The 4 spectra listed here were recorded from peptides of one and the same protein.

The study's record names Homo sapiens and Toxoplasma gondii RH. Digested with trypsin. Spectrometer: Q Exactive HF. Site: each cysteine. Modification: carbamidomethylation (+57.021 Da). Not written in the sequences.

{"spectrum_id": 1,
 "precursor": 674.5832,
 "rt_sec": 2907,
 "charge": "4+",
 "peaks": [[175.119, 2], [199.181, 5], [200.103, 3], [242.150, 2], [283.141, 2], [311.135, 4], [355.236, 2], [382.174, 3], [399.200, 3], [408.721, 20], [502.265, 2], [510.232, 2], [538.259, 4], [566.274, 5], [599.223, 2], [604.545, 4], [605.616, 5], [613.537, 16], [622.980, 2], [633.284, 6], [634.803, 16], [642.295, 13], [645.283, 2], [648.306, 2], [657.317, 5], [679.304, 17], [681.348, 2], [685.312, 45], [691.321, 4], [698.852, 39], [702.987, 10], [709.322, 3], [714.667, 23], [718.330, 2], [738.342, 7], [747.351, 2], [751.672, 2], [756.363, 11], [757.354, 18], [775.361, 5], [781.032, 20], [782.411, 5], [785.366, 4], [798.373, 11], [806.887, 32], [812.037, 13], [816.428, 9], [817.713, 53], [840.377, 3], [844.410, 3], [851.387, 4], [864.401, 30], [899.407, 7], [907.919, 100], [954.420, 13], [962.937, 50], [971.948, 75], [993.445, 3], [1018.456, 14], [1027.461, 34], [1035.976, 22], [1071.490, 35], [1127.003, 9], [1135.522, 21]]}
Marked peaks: 175.12 -> y1, 199.18 -> a2, 200.10 -> int. QA, 242.15 -> int. LQ, 355.24 -> b3, 399.20 -> int. AAQQ, 408.72 -> y6++, 538.26 -> y13+++, 566.27 -> y9++, 605.62 -> y15+++, 634.80 -> y10++, 648.31 -> y16+++, 698.85 -> y11++, 714.67 -> y18+++, 738.34 -> y19+++, 747.35 -> y12-H2O++, 756.36 -> y12++, 757.35 -> y20+++, 781.03 -> y21+++, 798.37 -> y13-NH3++, 806.89 -> y13++, 816.43 -> y6, 864.40 -> y14++, 899.41 -> y15-NH3++, 907.92 -> y15++, 962.94 -> y16-H2O++, 971.95 -> y16++, 1027.46 -> y17-NH3++, 1035.98 -> y17++, 1071.49 -> y18++, 1127.00 -> y20-NH3++, 1135.52 -> y20++
Rank 1: LLQAGAAQQSDTDKHAEDERENLR
Confidence: firm
Other candidates: n/a

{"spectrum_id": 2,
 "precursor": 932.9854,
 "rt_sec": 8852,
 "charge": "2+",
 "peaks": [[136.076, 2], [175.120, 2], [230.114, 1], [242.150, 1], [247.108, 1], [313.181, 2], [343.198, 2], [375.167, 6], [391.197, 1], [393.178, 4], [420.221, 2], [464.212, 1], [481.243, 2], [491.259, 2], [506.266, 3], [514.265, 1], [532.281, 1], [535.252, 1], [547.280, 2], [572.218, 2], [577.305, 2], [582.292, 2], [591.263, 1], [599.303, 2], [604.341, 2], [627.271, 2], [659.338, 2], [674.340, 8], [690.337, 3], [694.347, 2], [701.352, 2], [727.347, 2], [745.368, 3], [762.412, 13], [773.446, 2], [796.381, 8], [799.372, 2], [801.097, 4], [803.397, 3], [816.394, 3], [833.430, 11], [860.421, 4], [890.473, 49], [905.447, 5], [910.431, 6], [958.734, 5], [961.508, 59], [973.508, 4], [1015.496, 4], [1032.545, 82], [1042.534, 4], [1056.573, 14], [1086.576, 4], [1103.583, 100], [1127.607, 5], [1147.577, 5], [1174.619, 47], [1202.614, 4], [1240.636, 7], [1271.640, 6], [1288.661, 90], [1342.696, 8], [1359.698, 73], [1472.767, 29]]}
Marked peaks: 136.08 -> Y immonium, 175.12 -> y1, 230.11 -> int. TQ, 242.15 -> int. QL, 247.11 -> b2-H2O, 343.20 -> int. TQL, 375.17 -> b3-H2O, 393.18 -> b3, 420.22 -> y4, 491.26 -> y5, 506.27 -> b4, 577.31 -> b5, 604.34 -> y6, 762.41 -> y8, 816.39 -> b8-NH3, 890.47 -> y10, 961.51 -> y11, 1015.50 -> b11-NH3, 1032.55 -> y12, 1103.58 -> y13, 1174.62 -> y14, 1271.64 -> y15-NH3, 1288.66 -> y15, 1359.70 -> y16
Rank 1: YTQLANAAAAGASALASASR
Confidence: firm
Other candidates: n/a

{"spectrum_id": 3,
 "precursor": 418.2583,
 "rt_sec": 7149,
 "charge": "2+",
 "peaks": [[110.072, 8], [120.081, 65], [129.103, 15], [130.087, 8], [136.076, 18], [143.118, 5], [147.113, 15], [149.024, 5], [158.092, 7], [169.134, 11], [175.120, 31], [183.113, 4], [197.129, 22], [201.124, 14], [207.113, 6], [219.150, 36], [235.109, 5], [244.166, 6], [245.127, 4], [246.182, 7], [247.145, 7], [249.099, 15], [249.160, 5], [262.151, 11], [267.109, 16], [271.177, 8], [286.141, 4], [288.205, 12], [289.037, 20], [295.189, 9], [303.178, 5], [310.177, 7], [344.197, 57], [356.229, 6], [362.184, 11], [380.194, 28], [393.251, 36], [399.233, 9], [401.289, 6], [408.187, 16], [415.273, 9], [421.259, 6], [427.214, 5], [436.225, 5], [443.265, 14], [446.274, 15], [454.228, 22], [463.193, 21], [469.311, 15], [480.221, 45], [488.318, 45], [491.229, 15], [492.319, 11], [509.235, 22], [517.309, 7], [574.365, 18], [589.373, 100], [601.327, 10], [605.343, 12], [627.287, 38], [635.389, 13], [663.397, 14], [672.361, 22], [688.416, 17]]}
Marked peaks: 120.08 -> F immonium, 129.10 -> y1-H2O, 130.09 -> y1-NH3, 147.11 -> y1, 219.15 -> a2, 246.18 -> y2, 247.15 -> b2, 295.19 -> y5++, 344.20 -> b3, 393.25 -> y3, 415.27 -> a4, 443.27 -> b4, 492.32 -> y4, 589.37 -> y5
Rank 1: VFPVFVK
Confidence: firm
Other candidates: n/a

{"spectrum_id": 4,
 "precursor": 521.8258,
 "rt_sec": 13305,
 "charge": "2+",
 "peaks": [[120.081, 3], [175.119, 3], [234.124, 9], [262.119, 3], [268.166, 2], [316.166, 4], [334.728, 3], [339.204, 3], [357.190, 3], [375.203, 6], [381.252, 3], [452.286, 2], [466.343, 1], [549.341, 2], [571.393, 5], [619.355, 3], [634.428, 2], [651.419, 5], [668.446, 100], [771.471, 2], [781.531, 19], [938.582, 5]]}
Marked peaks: 120.08 -> F immonium, 175.12 -> y1, 234.12 -> a2, 262.12 -> b2, 268.17 -> int. LPG, 334.73 -> y6++, 357.19 -> b3-H2O, 375.20 -> b3, 381.25 -> int. LPGL, 571.39 -> y5, 651.42 -> y6-NH3, 668.45 -> y6, 781.53 -> y7
Rank 1: NFLPGLLLR
Confidence: firm
Other candidates: n/a

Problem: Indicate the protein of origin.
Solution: Uncharacterized protein (BN1205_057550, V4YPS5, Toxoplasma gondii).